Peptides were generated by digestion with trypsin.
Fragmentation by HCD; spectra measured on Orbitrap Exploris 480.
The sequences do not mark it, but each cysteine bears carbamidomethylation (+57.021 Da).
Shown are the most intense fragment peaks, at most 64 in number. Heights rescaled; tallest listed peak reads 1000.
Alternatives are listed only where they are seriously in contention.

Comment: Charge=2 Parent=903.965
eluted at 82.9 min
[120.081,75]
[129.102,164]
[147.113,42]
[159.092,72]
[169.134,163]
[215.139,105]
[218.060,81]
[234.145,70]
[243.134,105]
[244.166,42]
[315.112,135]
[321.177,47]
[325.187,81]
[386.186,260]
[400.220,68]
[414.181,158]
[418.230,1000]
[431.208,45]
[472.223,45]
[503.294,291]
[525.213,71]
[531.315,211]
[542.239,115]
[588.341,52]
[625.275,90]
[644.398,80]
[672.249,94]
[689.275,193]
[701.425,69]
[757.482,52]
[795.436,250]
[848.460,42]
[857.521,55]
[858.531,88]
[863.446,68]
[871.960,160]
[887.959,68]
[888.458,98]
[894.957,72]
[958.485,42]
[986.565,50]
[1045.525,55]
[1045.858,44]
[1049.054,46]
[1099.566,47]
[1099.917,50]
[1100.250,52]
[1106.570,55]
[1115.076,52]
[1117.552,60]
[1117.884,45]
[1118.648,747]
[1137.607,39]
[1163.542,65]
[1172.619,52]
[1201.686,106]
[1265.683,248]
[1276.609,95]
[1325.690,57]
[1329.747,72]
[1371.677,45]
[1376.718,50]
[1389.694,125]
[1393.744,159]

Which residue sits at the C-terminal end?
Lysine (K)

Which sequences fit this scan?
CGPVQM(ox)PYTLLLPSSK
Match probability: 99%

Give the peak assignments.
y1-18	129.102
y1	147.113
internal-TL	215.139
b2	218.060
y2	234.145
b3	315.112
y3	321.177
internal-PVQ	325.187
a4	386.186
y4-18	400.220
b4	414.181
y4	418.230
internal-PVQM(ox)	472.223
b5-17	525.213
y5	531.315
b5	542.239
internal-PYTLL	588.341
b6-64	625.275
y6	644.398
b6-17	672.249
b6	689.275
internal-PYTLLL	701.425
y7	757.482
y14(2+)	795.436
y8	858.531
p-64(2+)	871.960
p-18(2+)	894.957
y10	1118.648
y11-64	1201.686
y11	1265.683
b11	1276.609
b12-64	1325.690
y12-64	1329.747
b12-18	1371.677
y12-17	1376.718
b12	1389.694
y12	1393.744

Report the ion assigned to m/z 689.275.
The peak at m/z 689.275 is assigned to b6, which represents the first 6 residues (CGPVQM), charge 1+.

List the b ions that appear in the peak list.
b2, b3, b4, b5, b6, b11 and b12.

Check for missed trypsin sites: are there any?
No missed sites.